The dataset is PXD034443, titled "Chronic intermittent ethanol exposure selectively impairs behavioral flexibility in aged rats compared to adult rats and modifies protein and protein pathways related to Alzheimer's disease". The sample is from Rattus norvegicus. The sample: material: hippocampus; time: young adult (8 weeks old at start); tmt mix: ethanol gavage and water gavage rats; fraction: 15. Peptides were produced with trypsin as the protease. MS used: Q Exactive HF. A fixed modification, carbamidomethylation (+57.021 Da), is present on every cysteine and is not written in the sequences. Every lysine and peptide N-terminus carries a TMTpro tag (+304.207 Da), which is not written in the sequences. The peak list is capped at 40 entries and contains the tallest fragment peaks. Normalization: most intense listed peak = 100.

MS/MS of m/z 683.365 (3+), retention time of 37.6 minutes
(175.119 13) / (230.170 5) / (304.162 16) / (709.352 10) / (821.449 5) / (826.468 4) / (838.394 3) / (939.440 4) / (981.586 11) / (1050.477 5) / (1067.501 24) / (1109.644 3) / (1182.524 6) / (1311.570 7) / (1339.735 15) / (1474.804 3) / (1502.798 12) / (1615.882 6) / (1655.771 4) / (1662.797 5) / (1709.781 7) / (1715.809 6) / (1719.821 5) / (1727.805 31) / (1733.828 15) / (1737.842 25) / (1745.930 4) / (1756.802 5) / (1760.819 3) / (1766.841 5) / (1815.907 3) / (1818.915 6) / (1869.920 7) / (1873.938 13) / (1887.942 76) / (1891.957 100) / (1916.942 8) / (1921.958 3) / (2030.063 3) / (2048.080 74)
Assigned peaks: 175.119 = y1+ | 304.162 = y2+ | 709.352 = y5+ | 838.394 = y6+ | 939.440 = y7+ | 981.586 = b3+ | 1050.477 = y8-NH3+ | 1067.501 = y8+ | 1109.644 = b4+ | 1182.524 = y9+ | 1311.570 = y10+ | 1339.735 = b6+ | 1474.804 = a7+ | 1502.798 = b7+ | 1615.882 = b8+ | 2048.080 = prec+
Suggested sequence: KEDQTEYLEER
ID confidence: secure, 99%
Molecular formula: C76[13C]14H144N18[15N]4O31 | Calculated mass: 2047.0719 Da | Intensity explained: 38% | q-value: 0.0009 | Peptide ends: one end was not made by the enzyme | Residues whose order the peaks leave open: none